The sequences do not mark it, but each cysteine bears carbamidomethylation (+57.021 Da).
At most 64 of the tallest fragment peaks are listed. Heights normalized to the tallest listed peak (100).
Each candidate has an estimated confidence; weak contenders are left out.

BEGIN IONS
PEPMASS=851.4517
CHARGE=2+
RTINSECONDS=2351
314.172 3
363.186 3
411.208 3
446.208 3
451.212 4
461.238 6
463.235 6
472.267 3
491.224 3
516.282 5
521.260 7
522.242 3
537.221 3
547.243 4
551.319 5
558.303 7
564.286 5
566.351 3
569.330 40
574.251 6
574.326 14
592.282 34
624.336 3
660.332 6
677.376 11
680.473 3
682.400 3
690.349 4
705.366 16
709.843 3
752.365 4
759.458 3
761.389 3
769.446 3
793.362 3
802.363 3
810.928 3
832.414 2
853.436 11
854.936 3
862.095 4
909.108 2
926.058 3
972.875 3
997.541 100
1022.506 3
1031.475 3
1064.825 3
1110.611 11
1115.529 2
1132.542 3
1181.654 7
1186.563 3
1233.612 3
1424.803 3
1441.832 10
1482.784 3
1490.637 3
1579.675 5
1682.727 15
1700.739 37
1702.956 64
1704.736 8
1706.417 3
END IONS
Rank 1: MFLEAIPMSIPPEVK
Estimated probability: 0.90
Not ruled out: none found
Mods: none; Elemental formula: C79H128N16O21S2; Share of listed intensity explained: 41%; Bonds covered: 5 of 14; Source protein: Alpha-1-antitrypsin (SERPINA1, P01009); Position in protein: 375-389; Termini: one end was not made by the enzyme; Order taken from the database: M1-E4, P7-M8, S9-I10, P11-K15
Fragment annotation: 314.172 is int(LEA); 461.238 is int(FLEA); 551.319 is y5-H2O; 564.286 is a5; 569.330 is y5; 592.282 is b5; 705.366 is b6; 769.446 is y7; 997.541 is y9; 1110.611 is y10; 1181.654 is y11

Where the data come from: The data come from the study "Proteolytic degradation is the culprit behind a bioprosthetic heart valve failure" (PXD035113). Material from Homo sapiens was analysed. Proteins were proteolysed with trypsin. The experiment used maXis as its mass spectrometer.